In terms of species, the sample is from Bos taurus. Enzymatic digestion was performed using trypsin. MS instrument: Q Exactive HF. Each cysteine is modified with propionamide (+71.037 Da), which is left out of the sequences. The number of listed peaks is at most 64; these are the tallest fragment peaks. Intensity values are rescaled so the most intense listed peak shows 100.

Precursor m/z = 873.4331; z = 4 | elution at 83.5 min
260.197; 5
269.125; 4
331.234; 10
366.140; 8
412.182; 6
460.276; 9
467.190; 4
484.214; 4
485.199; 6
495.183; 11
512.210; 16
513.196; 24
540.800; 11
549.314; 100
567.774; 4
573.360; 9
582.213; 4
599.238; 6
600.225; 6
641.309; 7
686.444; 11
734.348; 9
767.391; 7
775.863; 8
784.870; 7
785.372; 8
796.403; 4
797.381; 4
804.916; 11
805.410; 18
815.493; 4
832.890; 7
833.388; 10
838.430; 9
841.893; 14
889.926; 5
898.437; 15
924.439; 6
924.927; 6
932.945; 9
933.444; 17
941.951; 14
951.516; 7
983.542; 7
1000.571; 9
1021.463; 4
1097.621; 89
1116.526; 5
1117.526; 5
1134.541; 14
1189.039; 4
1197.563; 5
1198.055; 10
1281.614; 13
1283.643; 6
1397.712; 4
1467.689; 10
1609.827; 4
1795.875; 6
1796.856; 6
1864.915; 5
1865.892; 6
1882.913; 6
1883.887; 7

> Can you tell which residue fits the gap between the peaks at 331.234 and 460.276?
Observed difference: 129.042. Matching residue: glutamate (E). Residue mass: 129.043.

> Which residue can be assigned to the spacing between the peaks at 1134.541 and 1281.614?
For a gap of 147.073, the match is phenylalanine (F), with residue mass 147.068.

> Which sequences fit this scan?
FNGGGHINHSIFWTNLSPNGGGEPQGELLEAIK
Match confidence: 0.99
Lower-ranked matches: none found

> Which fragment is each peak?
260.197 [y2 +IK], 331.234 [y3 +A], 460.276 [y4 +E], 573.360 [y5 +L], 686.444 [y6 +L], 815.493 [y7 +E], 1000.571 [y9 +QG], 1097.621 [y10 +P], 549.314 [y10^2+], 804.916 [y16^2+], 1021.463 [b10], 1134.541 [b11 +I], 567.774 [b11^2+], 1281.614 [b12 +F], 641.309 [b12^2+], 1467.689 [b13 +W], 734.348 [b13^2+], 784.870 [b14^2+ +T], 841.893 [b15^2+ +N], 1795.875 [b16 +L], 898.437 [b16^2+], 1882.913 [b17 +S], 941.951 [b17^2+], 1197.563 [b23^2+], 983.542 [y9-NH3], 540.800 [y10-NH3^2+], 796.403 [y16-NH3^2+], 1116.526 [b11-H2O], 1117.526 [b11-NH3], 775.863 [b14-H2O^2+], 832.890 [b15-H2O^2+], 833.388 [b15-NH3^2+], 889.926 [b16-NH3^2+], 932.945 [b17-H2O^2+], 933.444 [b17-NH3^2+], 1189.039 [b23-NH3^2+], 269.125 [internal PNG], 412.182 [internal GEPQ], 512.210 [internal PNGGGE], 785.372 [b14^2+ M+1], 1198.055 [b23^2+ M+1]